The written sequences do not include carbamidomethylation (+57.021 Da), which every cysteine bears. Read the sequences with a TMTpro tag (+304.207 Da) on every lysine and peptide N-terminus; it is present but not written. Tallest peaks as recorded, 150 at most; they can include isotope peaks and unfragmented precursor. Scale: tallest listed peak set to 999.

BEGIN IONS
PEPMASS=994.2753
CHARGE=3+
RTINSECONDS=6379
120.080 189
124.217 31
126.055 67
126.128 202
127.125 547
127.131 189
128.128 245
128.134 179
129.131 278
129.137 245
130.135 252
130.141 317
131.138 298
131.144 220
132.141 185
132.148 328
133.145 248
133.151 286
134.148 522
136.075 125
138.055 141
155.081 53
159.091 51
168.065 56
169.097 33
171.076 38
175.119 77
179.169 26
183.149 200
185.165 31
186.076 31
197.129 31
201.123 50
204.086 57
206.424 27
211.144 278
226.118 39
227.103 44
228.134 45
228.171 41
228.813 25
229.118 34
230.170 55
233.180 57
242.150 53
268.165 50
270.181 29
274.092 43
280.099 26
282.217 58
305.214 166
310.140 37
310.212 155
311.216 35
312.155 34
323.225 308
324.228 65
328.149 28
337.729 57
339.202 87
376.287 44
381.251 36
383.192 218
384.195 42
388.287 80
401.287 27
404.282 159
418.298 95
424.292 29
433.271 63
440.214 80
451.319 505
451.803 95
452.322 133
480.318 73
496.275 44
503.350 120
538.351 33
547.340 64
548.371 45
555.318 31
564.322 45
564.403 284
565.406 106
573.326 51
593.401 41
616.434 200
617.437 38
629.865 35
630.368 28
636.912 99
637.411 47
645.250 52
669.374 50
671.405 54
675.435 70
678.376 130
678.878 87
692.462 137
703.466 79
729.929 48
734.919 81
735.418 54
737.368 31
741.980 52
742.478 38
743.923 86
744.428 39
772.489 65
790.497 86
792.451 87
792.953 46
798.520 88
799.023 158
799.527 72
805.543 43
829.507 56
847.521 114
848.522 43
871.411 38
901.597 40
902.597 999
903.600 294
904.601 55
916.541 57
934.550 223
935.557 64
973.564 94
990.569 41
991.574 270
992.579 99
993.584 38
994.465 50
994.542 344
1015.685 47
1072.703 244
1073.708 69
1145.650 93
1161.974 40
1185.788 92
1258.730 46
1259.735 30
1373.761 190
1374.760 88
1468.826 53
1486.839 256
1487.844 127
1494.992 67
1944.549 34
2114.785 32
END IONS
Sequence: VVLSSGSGPGLDLPLVLGLPLQLK [almost certain]
Mods: only the fixed ones
Formula: C126[13C]14H240N28[15N]4O37
Calculated monoisotopic mass: 2979.8233 Da
Bond coverage: 20 of 23
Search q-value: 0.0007
Protein match: Sex hormone-binding globulin (SHBG, P04278)
Location: 286-309
Residues the ladder does not order: P9-G10, P14-V16
Interpreted peaks: 902.597 (y5); 127.125 (reporter ion); 134.148 (reporter ion); 451.319 (y1); 132.148 (reporter ion); 130.141 (reporter ion); 131.138 (reporter ion); 903.600 (y5 M+1); 133.151 (reporter ion); 564.403 (y2); 129.131 (reporter ion); 211.144 (internal LP); 991.574 (b8); 1486.839 (b13); 130.135 (reporter ion); 133.145 (reporter ion); 129.137 (reporter ion); 128.128 (reporter ion); 1072.703 (y7); 934.550 (b7); 131.144 (reporter ion); 383.192 (internal PGLD); 126.128 (reporter ion); 183.149 (internal LP-CO); 616.434 (b3); 1373.761 (b12); 127.131 (reporter ion); 132.141 (reporter ion); 128.134 (reporter ion); 305.214 (whole tag); 404.282 (b1); 310.212 (internal PLV); 692.462 (y3); 452.322 (y1 M+1); 1487.844 (b13 M+1); 503.350 (b2); 847.521 (b6); 565.406 (y2 M+1); 992.579 (b8 M+1); 451.803 (y5++); 973.564 (b8-H2O); 1145.650 (b10); 1185.788 (y8); 1374.760 (b12 M+1); 339.202 (internal PLQ); 790.497 (b5); 703.466 (b4); 480.318 (internal PLVLG); 675.435 (y3-NH3); 1073.708 (y7 M+1); 1494.992 (y11); 772.489 (b5-H2O); 324.228 (internal LPL); 935.557 (b7 M+1); 916.541 (b7-H2O); 829.507 (b6-H2O); 904.601 (y5 M+2); 242.150 (internal LQ); 155.081 (internal GP); 1468.826 (b13-H2O); 201.123 (internal LS); 268.165 (internal PGL); 1015.685 (y6); 1258.730 (b11); 496.275 (internal PGLDL); 376.287 (a1); 848.522 (b6 M+1); 805.543 (y4); 384.195 (internal PGLD M+1); 593.401 (y8++); 993.584 (b8 M+2); 617.437 (b3 M+1); 381.251 (internal LGLP); 311.216 (internal PLV M+1); 229.118 (internal LD); 1259.735 (b11 M+1); 270.181 (internal VLG)

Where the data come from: The sample originates from Homo sapiens. Enzyme used for proteolysis: trypsin. Instrument and fragmentation method: Orbitrap Exploris 480, HCD.